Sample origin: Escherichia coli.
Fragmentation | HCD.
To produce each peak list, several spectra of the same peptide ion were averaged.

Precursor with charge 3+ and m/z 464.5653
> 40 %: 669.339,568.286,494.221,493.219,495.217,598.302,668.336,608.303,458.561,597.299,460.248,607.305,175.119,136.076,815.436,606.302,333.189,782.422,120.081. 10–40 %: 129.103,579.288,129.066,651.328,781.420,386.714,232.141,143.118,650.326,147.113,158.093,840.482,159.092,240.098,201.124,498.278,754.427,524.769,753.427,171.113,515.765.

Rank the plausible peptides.
QQSEFAWSRPR
Posterior probability: 99%

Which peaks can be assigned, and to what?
{"immonium F": 120.08, "y(1)-NH3": 158.09, "immonium W": 159.09, "y(1)": 175.12, "b(2)-NH3": 240.10, "y(6)++": 386.71, "prec-H2O+++": 458.56, "y(7)++": 460.25, "y(4)-NH3": 498.28, "y(8)-H2O++": 515.77, "y(8)++": 524.77, "y(9)++": 568.29}